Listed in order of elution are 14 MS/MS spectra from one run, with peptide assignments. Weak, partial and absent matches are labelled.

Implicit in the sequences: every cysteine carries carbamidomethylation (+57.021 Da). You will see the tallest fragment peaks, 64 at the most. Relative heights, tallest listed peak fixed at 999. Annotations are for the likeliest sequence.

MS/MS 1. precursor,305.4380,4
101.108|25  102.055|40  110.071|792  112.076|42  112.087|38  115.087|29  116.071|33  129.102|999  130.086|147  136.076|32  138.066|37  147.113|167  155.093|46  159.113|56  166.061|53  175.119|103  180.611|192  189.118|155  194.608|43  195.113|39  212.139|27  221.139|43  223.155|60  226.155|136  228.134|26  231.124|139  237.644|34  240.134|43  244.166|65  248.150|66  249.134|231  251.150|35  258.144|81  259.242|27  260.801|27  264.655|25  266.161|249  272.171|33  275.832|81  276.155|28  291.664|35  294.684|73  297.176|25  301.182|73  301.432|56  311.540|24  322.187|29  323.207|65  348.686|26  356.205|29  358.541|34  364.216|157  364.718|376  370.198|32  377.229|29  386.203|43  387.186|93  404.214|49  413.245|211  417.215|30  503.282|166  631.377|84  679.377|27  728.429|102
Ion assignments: [(147.113, "y1"), (276.155, "y2"), (404.214, "y3"), (503.282, "y4"), (631.377, "y5"), (728.429, "y6"), (364.718, "y6 2+"), (413.245, "y7 2+"), (275.832, "y7 3+"), (364.216, "y9 3+"), (266.161, "b2"), (294.684, "b5 2+"), (129.102, "y1-H2O"), (130.086, "y1-NH3"), (258.144, "y2-H2O"), (386.203, "y3-H2O"), (387.186, "y3-NH3"), (356.205, "y6-NH3 2+"), (248.150, "b2-H2O"), (249.134, "b2-NH3"), (377.229, "b3-NH3"), (189.118, "b3-NH3 2+"), (237.644, "b4-NH3 2+"), (101.108, "a1"), (301.182, "precursor-NH3 4+"), (195.113, "PP internal"), (226.155, "KP internal"), (228.134, "VQ internal"), (323.207, "KPP internal"), (679.377, "PPKVQE internal"), (102.055, "E immonium"), (110.071, "H immonium"), (301.432, "precursor-NH3 4+ M+1")]
Proposed peptide: KHKPPKVQEK (0.99)
Molecular formula: C55H95N17O14
Protein match: Alpha-actinin-2 (ACTN2, P35609)
Protein positions: 329-338
Taxon: Homo sapiens

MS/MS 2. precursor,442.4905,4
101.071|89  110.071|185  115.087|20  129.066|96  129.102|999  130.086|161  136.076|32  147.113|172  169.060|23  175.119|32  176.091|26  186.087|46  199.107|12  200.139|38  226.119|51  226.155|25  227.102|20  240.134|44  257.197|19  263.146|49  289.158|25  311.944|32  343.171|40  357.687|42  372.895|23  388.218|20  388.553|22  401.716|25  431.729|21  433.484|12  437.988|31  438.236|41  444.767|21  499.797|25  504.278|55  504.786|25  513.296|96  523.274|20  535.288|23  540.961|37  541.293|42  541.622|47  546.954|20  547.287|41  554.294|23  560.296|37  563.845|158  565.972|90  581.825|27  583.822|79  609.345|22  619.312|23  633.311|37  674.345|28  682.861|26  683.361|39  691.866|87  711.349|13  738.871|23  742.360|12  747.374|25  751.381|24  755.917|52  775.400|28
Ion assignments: [(147.113, "y1"), (444.767, "y7 2+"), (513.296, "y8 2+"), (581.825, "y9 2+"), (388.218, "y9 3+"), (691.866, "y11 2+"), (755.917, "y12 2+"), (504.278, "y12 3+"), (565.972, "y14 3+"), (129.066, "b2"), (742.360, "b7"), (633.311, "b11 2+"), (129.102, "y1-H2O"), (130.086, "y1-NH3"), (257.197, "y2-H2O"), (504.786, "y8-NH3 2+"), (682.861, "y11-H2O 2+"), (683.361, "y11-NH3 2+"), (101.071, "a2"), (437.988, "precursor-H2O 4+"), (438.236, "precursor-NH3 4+"), (110.071, "H immonium"), (136.076, "Y immonium"), (388.553, "y9 3+ M+1")]
Proposed peptide: AGQKGYHHRTEINKK (0.80); AGQKGYHHRTELNKK (0.15)
Leucine and isoleucine cannot be told apart here.

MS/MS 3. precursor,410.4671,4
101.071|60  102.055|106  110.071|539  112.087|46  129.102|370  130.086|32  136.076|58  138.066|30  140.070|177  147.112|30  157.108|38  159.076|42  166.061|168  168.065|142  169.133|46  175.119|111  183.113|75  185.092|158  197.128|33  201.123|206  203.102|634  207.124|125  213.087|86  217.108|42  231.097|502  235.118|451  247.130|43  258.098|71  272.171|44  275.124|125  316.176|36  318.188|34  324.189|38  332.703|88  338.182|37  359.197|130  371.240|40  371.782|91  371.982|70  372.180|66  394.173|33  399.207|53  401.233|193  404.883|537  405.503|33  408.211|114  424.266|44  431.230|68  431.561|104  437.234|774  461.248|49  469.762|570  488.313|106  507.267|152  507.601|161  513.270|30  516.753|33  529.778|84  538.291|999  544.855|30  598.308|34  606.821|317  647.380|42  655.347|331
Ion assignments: [(175.119, "y1"), (272.171, "y2"), (371.240, "y3"), (332.703, "y5 2+"), (401.233, "y6 2+"), (469.762, "y7 2+"), (538.291, "y8 2+"), (359.197, "y8 3+"), (606.821, "y9 2+"), (404.883, "y9 3+"), (655.347, "y10 2+"), (437.234, "y10 3+"), (513.270, "y12 3+"), (231.097, "b2"), (157.108, "y1-H2O"), (324.189, "y5-NH3 2+"), (461.248, "y7-NH3 2+"), (529.778, "y8-NH3 2+"), (598.308, "y9-NH3 2+"), (213.087, "b2-H2O"), (203.102, "a2"), (169.133, "VP-CO internal"), (197.128, "VP internal"), (207.124, "PH-CO internal"), (235.118, "PH internal"), (247.130, "HH-CO internal"), (275.124, "HH internal"), (372.180, "PHH internal"), (102.055, "E immonium"), (110.071, "H immonium"), (112.087, "R-NH3 immonium")]
Proposed peptide: TEVPHHHHHRVPR (0.99)
Molecular formula: C71H107N29O17
Protein match: Sarcoplasmic reticulum histidine-rich calcium-binding protein (HRC, P23327)
Protein positions: 412-424
Taxon: Homo sapiens

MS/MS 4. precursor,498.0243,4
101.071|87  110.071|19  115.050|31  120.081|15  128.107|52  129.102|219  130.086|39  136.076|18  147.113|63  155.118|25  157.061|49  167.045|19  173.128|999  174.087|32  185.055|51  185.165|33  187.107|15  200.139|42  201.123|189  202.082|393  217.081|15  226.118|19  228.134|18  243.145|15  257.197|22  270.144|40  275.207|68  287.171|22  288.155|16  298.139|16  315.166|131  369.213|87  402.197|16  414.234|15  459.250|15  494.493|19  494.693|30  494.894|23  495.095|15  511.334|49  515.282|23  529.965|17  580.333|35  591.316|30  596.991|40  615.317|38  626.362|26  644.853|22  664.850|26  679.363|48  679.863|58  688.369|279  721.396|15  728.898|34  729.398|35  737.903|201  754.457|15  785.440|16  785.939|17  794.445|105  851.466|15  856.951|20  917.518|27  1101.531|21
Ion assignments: [(147.113, "y1"), (275.207, "y2"), (511.334, "y4"), (626.362, "y5"), (754.457, "y6"), (917.518, "y7"), (580.333, "y9 2+"), (644.853, "y10 2+"), (688.369, "y11 2+"), (459.250, "y11 3+"), (737.903, "y12 2+"), (794.445, "y13 2+"), (529.965, "y13 3+"), (851.466, "y14 2+"), (596.991, "y15 3+"), (201.123, "b2"), (288.155, "b3"), (402.197, "b4"), (515.282, "b5"), (129.102, "y1-H2O"), (130.086, "y1-NH3"), (257.197, "y2-H2O"), (679.363, "y11-H2O 2+"), (728.898, "y12-H2O 2+"), (785.440, "y13-H2O 2+"), (785.939, "y13-NH3 2+"), (270.144, "b3-H2O"), (173.128, "a2"), (174.087, "SN-CO internal"), (187.107, "VS internal"), (200.139, "NL-CO internal"), (202.082, "SN internal"), (217.081, "SE internal"), (228.134, "NL internal"), (243.145, "NK internal"), (315.166, "SNL internal"), (414.234, "VSNL internal"), (110.071, "H immonium"), (136.076, "Y immonium"), (679.863, "y11-H2O 2+ M+1"), (729.398, "y12-H2O 2+ M+1")]
Proposed peptide: TVSNLVSENKYKDHVKK (0.99)
Molecular formula: C87H145N25O28
Protein match: Nebulin (NEB, P20929)
Protein positions: 7343-7359
Taxon: Homo sapiens

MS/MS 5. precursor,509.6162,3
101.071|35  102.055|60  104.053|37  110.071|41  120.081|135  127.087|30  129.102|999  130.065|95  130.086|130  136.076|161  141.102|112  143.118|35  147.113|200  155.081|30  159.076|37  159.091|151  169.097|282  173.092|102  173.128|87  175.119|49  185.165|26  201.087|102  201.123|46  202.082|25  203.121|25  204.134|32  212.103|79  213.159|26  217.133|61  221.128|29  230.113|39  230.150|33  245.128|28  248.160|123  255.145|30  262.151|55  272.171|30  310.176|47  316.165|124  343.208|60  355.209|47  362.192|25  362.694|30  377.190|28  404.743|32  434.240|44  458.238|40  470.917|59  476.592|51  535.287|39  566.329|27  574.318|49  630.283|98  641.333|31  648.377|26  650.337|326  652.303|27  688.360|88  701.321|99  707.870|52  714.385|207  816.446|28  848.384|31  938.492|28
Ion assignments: [(147.113, "y1"), (248.160, "y2"), (434.240, "y3"), (535.287, "y4"), (648.377, "y5"), (650.337, "y11 2+"), (714.385, "y12 2+"), (476.592, "y12 3+"), (129.102, "y1-H2O"), (130.086, "y1-NH3"), (230.150, "y2-H2O"), (641.333, "y11-H2O 2+"), (102.055, "E immonium"), (159.091, "W immonium")]
Proposed peptide: VKGRPEPDITWTK (0.99)
Molecular formula: C69H111N19O20
Protein match: Titin (TTN, Q8WZ42)
Protein positions: 18859-18871
Taxon: Homo sapiens

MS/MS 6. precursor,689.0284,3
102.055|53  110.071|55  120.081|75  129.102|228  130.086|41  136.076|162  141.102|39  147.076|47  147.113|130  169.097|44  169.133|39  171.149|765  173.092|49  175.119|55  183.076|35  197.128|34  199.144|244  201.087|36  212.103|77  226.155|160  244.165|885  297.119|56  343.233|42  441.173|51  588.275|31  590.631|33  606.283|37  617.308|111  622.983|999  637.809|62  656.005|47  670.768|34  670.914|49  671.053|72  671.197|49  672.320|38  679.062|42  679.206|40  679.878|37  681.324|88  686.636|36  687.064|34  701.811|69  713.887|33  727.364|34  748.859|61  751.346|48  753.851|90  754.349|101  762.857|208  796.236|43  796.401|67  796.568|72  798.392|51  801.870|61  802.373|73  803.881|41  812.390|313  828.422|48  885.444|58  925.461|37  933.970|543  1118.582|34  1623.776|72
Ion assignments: [(147.113, "y1"), (244.165, "y2"), (343.233, "y3"), (713.887, "y12 2+"), (828.422, "y14 2+"), (885.444, "y15 2+"), (590.631, "y15 3+"), (933.970, "y16 2+"), (622.983, "y16 3+"), (656.005, "y17 3+"), (199.144, "b2"), (129.102, "y1-H2O"), (130.086, "y1-NH3"), (226.155, "y2-H2O"), (925.461, "y16-NH3 2+"), (171.149, "a2"), (169.133, "VP-CO internal"), (197.128, "VP internal"), (212.103, "PN internal"), (441.173, "PNND internal"), (136.076, "Y immonium")]
Proposed peptide: VVPNNDKDRTYAVSYVPK (0.90)
Molecular formula: C92H145N25O29
Protein match: Filamin-C (FLNC, Q14315)
Protein positions: 326-343
Taxon: Homo sapiens

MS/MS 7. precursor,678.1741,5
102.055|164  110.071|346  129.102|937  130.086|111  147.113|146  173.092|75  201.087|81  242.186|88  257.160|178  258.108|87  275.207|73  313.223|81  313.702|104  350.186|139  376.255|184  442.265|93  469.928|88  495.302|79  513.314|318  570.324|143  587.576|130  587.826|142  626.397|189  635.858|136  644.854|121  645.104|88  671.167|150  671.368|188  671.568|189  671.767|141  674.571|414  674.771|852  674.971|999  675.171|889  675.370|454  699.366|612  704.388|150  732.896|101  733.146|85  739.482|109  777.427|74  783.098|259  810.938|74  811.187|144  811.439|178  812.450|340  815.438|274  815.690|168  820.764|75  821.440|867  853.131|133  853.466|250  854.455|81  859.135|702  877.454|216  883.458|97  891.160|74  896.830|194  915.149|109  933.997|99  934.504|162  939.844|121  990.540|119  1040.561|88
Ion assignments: [(147.113, "y1"), (275.207, "y2"), (376.255, "y3"), (513.314, "y4"), (257.160, "y4 2+"), (626.397, "y5"), (313.702, "y5 2+"), (739.482, "y6"), (635.858, "y11 2+"), (704.388, "y12 2+"), (469.928, "y12 3+"), (783.098, "y20 3+"), (821.440, "y21 3+"), (859.135, "y22 3+"), (896.830, "y23 3+"), (939.844, "y24 3+"), (242.186, "b2"), (313.223, "b3"), (442.265, "b4"), (570.324, "b5"), (699.366, "b6"), (350.186, "b6 2+"), (812.450, "b7"), (1040.561, "b9"), (877.454, "b15 2+"), (933.997, "b16 2+"), (990.540, "b17 2+"), (820.764, "b21 3+"), (854.455, "b22 3+"), (883.458, "b23 3+"), (129.102, "y1-H2O"), (130.086, "y1-NH3"), (495.302, "y4-H2O"), (671.368, "a6"), (674.571, "precursor-H2O 5+"), (674.771, "precursor-NH3 5+"), (173.092, "AE-CO internal"), (201.087, "AE internal"), (258.108, "EQ internal"), (102.055, "E immonium"), (110.071, "H immonium"), (674.971, "precursor-NH3 5+ M+1"), (675.171, "precursor-NH3 5+ M+2"), (675.370, "precursor-NH3 5+ M+3"), (934.504, "b16 2+ M+1")]
Proposed peptide: KLAEQELLDSNERVQLLHTQNTSLIHTKK (0.99)
Molecular formula: C146H248N44O48
Protein match: Myosin-3 (MYH3, P11055)
Protein positions: 1701-1729
Taxon: Homo sapiens

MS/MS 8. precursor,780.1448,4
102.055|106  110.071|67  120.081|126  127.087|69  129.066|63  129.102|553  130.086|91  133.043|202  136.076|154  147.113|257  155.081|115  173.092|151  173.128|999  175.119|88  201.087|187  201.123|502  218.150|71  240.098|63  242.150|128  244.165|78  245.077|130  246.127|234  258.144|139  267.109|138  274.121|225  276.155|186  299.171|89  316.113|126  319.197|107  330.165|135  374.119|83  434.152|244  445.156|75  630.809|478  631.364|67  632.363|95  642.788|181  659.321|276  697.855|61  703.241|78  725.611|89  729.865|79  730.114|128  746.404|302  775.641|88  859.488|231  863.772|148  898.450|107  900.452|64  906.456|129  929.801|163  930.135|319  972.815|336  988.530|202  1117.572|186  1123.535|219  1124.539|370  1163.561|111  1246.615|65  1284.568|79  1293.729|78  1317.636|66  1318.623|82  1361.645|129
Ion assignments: [(147.113, "y1"), (276.155, "y2"), (631.364, "y5"), (929.801, "y23 3+"), (972.815, "y24 3+"), (729.865, "y24 4+"), (201.123, "b2"), (330.165, "b3"), (129.102, "y1-H2O"), (130.086, "y1-NH3"), (258.144, "y2-H2O"), (173.128, "a2"), (775.641, "precursor-NH3 4+"), (102.055, "E immonium"), (136.076, "Y immonium"), (632.363, "y5 M+1"), (730.114, "y24 4+ M+1"), (930.135, "y23 3+ M+1")]
Proposed peptide: SLEAQADKYSTKEDKYEEEIKLLEEK isolated at M+1 (0.60)

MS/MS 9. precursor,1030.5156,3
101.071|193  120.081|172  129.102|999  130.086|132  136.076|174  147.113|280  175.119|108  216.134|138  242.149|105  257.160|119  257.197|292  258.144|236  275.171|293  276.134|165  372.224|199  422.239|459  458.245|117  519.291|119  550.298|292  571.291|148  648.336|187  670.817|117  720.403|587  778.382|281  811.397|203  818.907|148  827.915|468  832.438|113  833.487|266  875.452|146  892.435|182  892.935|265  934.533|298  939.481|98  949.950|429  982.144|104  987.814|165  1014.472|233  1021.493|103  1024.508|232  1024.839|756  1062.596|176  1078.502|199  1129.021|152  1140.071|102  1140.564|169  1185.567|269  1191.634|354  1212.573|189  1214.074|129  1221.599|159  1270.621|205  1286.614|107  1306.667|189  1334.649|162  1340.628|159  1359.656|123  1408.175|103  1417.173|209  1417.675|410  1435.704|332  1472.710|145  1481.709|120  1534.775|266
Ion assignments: [(147.113, "y1"), (275.171, "y2"), (422.239, "y3"), (550.298, "y4"), (720.403, "y6"), (833.487, "y7"), (934.533, "y8"), (1062.596, "y9"), (1191.634, "y10"), (1306.667, "y11"), (1435.704, "y12"), (1534.775, "y13"), (875.452, "y15 2+"), (939.481, "y16 2+"), (1140.071, "y19 2+"), (1221.599, "y20 2+"), (1359.656, "y22 2+"), (1417.173, "y23 2+"), (987.814, "y24 3+"), (257.197, "b2"), (129.102, "b2 2+"), (372.224, "b3"), (519.291, "b4"), (648.336, "b5"), (811.397, "b6"), (1212.573, "b9"), (1340.628, "b10"), (670.817, "b10 2+"), (778.382, "b12 2+"), (827.915, "b13 2+"), (892.435, "b14 2+"), (949.950, "b15 2+"), (1014.472, "b16 2+"), (1078.502, "b17 2+"), (1129.021, "b18 2+"), (1185.567, "b19 2+"), (1214.074, "b20 2+"), (1270.621, "b21 2+"), (1334.649, "b22 2+"), (1408.175, "b23 2+"), (130.086, "y1-NH3"), (257.160, "y2-H2O"), (258.144, "y2-NH3"), (1472.710, "y24-NH3 2+"), (818.907, "b13-H2O 2+"), (1024.508, "precursor-H2O 3+"), (1024.839, "precursor-NH3 3+"), (216.134, "SK internal"), (242.149, "QL internal"), (276.134, "QF internal"), (101.071, "Q immonium"), (120.081, "F immonium"), (136.076, "Y immonium"), (892.935, "b14 2+ M+1"), (1140.564, "y19 2+ M+1"), (1417.675, "y23 2+ M+1")]
Proposed peptide: KKDFEYCQLQSKVEDEQTLGLQFQK (0.99)
Molecular formula: C136H213N35O45S
Protein match: Myosin-3 (MYH3, P11055)
Protein positions: 1083-1107
Taxon: Homo sapiens

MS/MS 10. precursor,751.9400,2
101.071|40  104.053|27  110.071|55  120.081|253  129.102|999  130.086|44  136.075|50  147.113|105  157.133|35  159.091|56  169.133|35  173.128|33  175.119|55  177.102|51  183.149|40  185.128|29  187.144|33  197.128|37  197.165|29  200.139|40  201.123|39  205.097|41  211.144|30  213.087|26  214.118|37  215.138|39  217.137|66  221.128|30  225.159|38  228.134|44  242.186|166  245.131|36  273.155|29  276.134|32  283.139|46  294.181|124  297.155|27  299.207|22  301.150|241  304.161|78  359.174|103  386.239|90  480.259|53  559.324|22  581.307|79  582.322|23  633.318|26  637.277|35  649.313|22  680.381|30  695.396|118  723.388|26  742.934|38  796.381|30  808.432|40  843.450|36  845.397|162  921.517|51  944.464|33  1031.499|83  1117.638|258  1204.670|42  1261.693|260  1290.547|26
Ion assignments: [(147.113, "y1"), (294.181, "y2"), (480.259, "y3"), (581.307, "y4"), (680.381, "y5"), (808.432, "y6"), (921.517, "y7"), (1117.638, "y9"), (559.324, "y9 2+"), (1204.670, "y10"), (1261.693, "y11"), (695.396, "y12 2+"), (242.186, "b2"), (299.207, "b3"), (386.239, "b4"), (129.102, "y1-H2O"), (130.086, "y1-NH3"), (225.159, "b2-NH3"), (742.934, "precursor-H2O 2+"), (273.155, "KGS internal"), (101.071, "Q immonium"), (120.081, "F immonium"), (159.091, "W immonium")]
Proposed peptide: LKGSPVIQVTWFK (0.99)
Molecular formula: C73H115N17O17
Protein match: Titin (TTN, Q8WZ42)
Protein positions: 4688-4700
Taxon: Homo sapiens

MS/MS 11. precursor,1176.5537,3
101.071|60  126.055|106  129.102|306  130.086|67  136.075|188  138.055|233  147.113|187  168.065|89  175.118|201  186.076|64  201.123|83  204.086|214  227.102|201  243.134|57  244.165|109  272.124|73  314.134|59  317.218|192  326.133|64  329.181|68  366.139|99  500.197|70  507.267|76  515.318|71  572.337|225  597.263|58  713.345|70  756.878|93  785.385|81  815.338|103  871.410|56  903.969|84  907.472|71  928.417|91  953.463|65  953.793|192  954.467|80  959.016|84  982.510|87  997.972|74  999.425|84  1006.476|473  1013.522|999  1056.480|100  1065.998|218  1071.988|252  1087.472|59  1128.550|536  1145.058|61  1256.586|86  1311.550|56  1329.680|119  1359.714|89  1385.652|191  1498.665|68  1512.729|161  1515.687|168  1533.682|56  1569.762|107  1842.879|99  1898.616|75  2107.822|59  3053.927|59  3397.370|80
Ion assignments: [(147.113, "y1"), (317.218, "y3"), (515.318, "y5"), (572.337, "y6"), (1013.522, "y10"), (507.267, "y10 2+"), (1128.550, "y11"), (1512.729, "y15"), (756.878, "y15 2+"), (1569.762, "y16"), (785.385, "y16 2+"), (1006.476, "y20 2+"), (1071.988, "y21 2+"), (815.338, "b8"), (928.417, "b9"), (1056.480, "b10"), (1256.586, "b12"), (1515.687, "b14"), (129.102, "y1-H2O"), (130.086, "y1-NH3"), (997.972, "y20-NH3 2+"), (326.133, "b3-H2O"), (1498.665, "b14-NH3"), (201.123, "a2"), (227.102, "PE internal"), (243.134, "EL internal"), (272.124, "PSS internal"), (314.134, "PES internal"), (329.181, "LQS internal"), (500.197, "PESEG internal"), (101.071, "Q immonium")]
Proposed peptide: EVDPSTGELQSLQMPESEGPSSLDPSQEGPTGLK isolated at M+1 (0.90)
Molecular formula: C147H236N38O60S
Protein match: Sequestosome-1 (SQSTM1, Q13501)
Protein positions: 345-378
Taxon: Homo sapiens

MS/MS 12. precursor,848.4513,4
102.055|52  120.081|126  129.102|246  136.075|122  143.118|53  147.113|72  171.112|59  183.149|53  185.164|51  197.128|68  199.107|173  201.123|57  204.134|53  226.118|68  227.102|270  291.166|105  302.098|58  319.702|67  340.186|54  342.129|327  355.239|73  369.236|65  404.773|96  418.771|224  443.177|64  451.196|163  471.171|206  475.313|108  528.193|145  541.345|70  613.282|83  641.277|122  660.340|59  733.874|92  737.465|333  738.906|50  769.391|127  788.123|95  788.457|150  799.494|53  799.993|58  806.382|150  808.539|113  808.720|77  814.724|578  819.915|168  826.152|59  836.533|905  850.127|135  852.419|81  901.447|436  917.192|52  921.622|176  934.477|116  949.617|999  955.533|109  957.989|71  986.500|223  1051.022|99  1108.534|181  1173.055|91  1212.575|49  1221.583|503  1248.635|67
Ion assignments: [(147.113, "y1"), (204.134, "y2"), (291.166, "y3"), (451.196, "y4"), (806.382, "y8"), (934.477, "y9"), (1248.635, "y12"), (660.340, "y13 2+"), (733.874, "y14 2+"), (769.391, "y15 2+"), (819.915, "y16 2+"), (901.447, "y17 2+"), (957.989, "y18 2+"), (986.500, "y19 2+"), (1051.022, "y20 2+"), (1108.534, "y21 2+"), (1173.055, "y22 2+"), (1221.583, "y23 2+"), (814.724, "y23 3+"), (852.419, "y24 3+"), (541.345, "b5"), (319.702, "b6 2+"), (737.465, "b7"), (369.236, "b7 2+"), (836.533, "b8"), (418.771, "b8 2+"), (949.617, "b9"), (475.313, "b9 2+"), (738.906, "b14 2+"), (129.102, "y1-H2O"), (1212.575, "y23-H2O 2+"), (808.539, "a8"), (921.622, "a9"), (143.118, "GI-CO internal"), (171.112, "GI internal"), (197.128, "PV internal"), (199.107, "PE-CO internal"), (201.123, "SL internal"), (227.102, "PE internal"), (302.098, "DEG internal"), (340.186, "LPE internal"), (342.129, "PED internal"), (471.171, "PEDE internal"), (528.193, "PEDEG internal"), (641.277, "PEDEGI internal"), (102.055, "E immonium"), (120.081, "F immonium"), (136.075, "Y immonium")]
Proposed peptide: ASLRIPVVLPEDEGIYTAFASNIKGNAICSGK (0.99)
Molecular formula: C150H244N40O47S
Protein match: Titin (TTN, Q8WZ42)
Protein positions: 1347-1378
Taxon: Homo sapiens

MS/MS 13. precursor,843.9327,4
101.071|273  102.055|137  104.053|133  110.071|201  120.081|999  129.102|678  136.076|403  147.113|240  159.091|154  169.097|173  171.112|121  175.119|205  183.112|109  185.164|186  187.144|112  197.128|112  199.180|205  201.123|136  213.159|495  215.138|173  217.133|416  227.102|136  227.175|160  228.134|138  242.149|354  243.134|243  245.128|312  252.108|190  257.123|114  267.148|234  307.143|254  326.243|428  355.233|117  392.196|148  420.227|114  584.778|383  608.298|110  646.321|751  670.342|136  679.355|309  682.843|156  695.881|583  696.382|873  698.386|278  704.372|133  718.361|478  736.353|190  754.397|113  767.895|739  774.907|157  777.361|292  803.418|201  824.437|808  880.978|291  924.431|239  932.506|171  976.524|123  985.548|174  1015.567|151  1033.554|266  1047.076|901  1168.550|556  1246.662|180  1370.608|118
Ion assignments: [(147.113, "y1"), (307.143, "y2"), (420.227, "y3"), (646.321, "y5"), (777.361, "y6"), (924.431, "y7"), (1168.550, "y9"), (584.778, "y9 2+"), (1370.608, "y11"), (252.108, "b2"), (682.843, "b12 2+"), (718.361, "b13 2+"), (767.895, "b14 2+"), (824.437, "b15 2+"), (880.978, "b16 2+"), (129.102, "y1-H2O"), (326.243, "VLL internal"), (355.233, "LLQ internal"), (392.196, "PFF internal"), (101.071, "Q immonium"), (102.055, "E immonium"), (104.053, "M immonium"), (110.071, "H immonium"), (120.081, "F immonium")]
Proposed peptide: NHELSGLNKEELAVLLLQSDPFFMPEICK isolated at M+1 (0.90)
Molecular formula: C151H239N37O46S2
Protein match: Zinc finger CCCH-type antiviral protein 1 (ZC3HAV1, Q7Z2W4)
Protein positions: 123-151
Taxon: Homo sapiens

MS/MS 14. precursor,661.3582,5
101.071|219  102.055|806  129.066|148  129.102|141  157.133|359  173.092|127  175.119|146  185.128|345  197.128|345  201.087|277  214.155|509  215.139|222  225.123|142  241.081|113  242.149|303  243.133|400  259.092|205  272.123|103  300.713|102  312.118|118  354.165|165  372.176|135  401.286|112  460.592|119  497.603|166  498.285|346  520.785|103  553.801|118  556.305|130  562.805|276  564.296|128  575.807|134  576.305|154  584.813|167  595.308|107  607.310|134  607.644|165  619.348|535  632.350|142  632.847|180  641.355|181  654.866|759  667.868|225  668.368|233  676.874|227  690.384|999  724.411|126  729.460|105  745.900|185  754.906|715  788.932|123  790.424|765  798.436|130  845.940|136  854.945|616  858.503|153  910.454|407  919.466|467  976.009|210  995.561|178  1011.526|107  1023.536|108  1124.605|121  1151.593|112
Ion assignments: [(175.119, "y1"), (401.286, "y3"), (300.713, "y5 2+"), (729.460, "y6"), (858.503, "y7"), (995.561, "y8"), (498.285, "y8 2+"), (1124.605, "y9"), (562.805, "y9 2+"), (619.348, "y10 2+"), (654.866, "y11 2+"), (690.384, "y12 2+"), (460.592, "y12 3+"), (754.906, "y13 2+"), (790.424, "y14 2+"), (854.945, "y15 2+"), (919.466, "y16 2+"), (976.009, "y17 2+"), (1011.526, "y18 2+"), (242.149, "b2"), (520.785, "b9 2+"), (584.813, "b10 2+"), (641.355, "b11 2+"), (676.874, "b12 2+"), (553.801, "y9-H2O 2+"), (745.900, "y13-H2O 2+"), (845.940, "y15-H2O 2+"), (225.123, "b2-NH3"), (354.165, "b3-NH3"), (595.308, "b5-H2O"), (910.454, "b8-NH3"), (1023.536, "b9-NH3"), (1151.593, "b10-NH3"), (575.807, "b10-H2O 2+"), (576.305, "b10-NH3 2+"), (632.350, "b11-H2O 2+"), (632.847, "b11-NH3 2+"), (667.868, "b12-H2O 2+"), (724.411, "b13-H2O 2+"), (788.932, "b14-H2O 2+"), (101.071, "a1"), (214.155, "a2"), (157.133, "LA-CO internal"), (173.092, "EA-CO internal"), (185.128, "LA internal"), (201.087, "EA internal"), (215.139, "IE-CO internal"), (241.081, "EE-H2O internal"), (243.133, "IE internal"), (259.092, "EE internal"), (272.123, "AEA internal"), (372.176, "ELE internal"), (102.055, "E immonium"), (668.368, "b12-H2O 2+ M+1")]
Proposed peptide: QIELEKADIQLALEEAEAALEHEEAKILR (0.99)
Molecular formula: C144H240N38O50
Protein match: Myosin-3 (MYH3, P11055)
Protein positions: 1533-1561
Taxon: Homo sapiens

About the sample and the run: Sample origin: Homo sapiens. Protease used: trypsin. For these spectra the fragmentation method was HCD.